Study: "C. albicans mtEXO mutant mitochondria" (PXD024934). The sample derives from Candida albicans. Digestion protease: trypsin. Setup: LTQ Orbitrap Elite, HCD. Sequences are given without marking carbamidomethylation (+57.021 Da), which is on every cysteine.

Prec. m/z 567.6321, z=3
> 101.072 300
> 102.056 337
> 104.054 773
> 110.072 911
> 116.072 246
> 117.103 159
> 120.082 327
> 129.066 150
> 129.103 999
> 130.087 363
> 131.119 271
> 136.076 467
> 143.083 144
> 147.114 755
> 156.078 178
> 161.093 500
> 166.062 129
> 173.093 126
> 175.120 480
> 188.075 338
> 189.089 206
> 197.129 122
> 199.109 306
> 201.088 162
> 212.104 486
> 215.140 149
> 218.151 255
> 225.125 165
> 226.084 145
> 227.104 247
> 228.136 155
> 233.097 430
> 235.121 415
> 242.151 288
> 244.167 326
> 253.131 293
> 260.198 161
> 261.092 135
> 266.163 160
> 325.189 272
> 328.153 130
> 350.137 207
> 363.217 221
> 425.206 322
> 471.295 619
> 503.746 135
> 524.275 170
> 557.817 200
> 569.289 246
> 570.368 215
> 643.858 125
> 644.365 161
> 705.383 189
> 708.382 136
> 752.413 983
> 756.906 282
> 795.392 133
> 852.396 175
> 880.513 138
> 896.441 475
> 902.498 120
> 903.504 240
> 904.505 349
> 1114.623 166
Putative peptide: TSPETAPHKPYVAFR
Confidence: 0.99
Molecular formula: C78H117N21O22 | Explained intensity: 30% | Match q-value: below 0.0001 | Organism: Candida albicans | Measured neutral mass: 1699.874 Da | Stretches of unproven order: T1-S2, T5-A6, P7-H8, P10-F14
Fragment annotation: imm(E) 102.056, imm(H) 110.072, imm(F) 120.082, imm(Y) 136.076, a2 161.093, y1 175.120, b2 189.089, PET internal 328.153, PHK internal 363.217, y9++ 557.817, y11++ 643.858, y11++ 13C 644.365, y12++ 708.382, y6 752.413, y13++ 756.906, y7 880.513, y9 1114.623